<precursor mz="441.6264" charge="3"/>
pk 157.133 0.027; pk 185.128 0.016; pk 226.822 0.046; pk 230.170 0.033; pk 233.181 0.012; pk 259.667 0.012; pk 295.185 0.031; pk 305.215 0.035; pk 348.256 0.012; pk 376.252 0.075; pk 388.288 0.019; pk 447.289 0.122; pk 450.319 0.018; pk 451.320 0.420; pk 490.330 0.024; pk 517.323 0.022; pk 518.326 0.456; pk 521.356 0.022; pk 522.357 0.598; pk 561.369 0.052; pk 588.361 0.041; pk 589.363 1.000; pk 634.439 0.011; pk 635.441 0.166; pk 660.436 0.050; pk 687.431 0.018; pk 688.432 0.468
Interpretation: [TMTpro]-AAAAVLAK[TMTpro] (0.99)
Formula: C48[13C]14H109N11[15N]4O15
Theoretical neutral mass: 1321.8579 Da
Share of listed intensity explained: 93%
Measured neutral mass: 1321.857 Da
Residues whose order the peaks leave open: none
Fragment annotation:
pk 157.133 0.027 <int(LA-CO)>; pk 185.128 0.016 <int(LA)>; pk 226.822 0.046 <?>; pk 230.170 0.033 <?>; pk 233.181 0.012 <?>; pk 259.667 0.012 <?>; pk 295.185 0.031 <?>; pk 305.215 0.035 <whole tag>; pk 348.256 0.012 <a1>; pk 376.252 0.075 <b1>; pk 388.288 0.019 <?>; pk 447.289 0.122 <b2>; pk 450.319 0.018 <?>; pk 451.320 0.420 <y1>; pk 490.330 0.024 <a3>; pk 517.323 0.022 <?>; pk 518.326 0.456 <b3>; pk 521.356 0.022 <?>; pk 522.357 0.598 <y2>; pk 561.369 0.052 <a4>; pk 588.361 0.041 <?>; pk 589.363 1.000 <b4>; pk 634.439 0.011 <?>; pk 635.441 0.166 <y3>; pk 660.436 0.050 <a5>; pk 687.431 0.018 <?>; pk 688.432 0.468 <b5>

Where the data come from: The digesting enzyme was trypsin. Spectra were acquired on Orbitrap Fusion Lumos.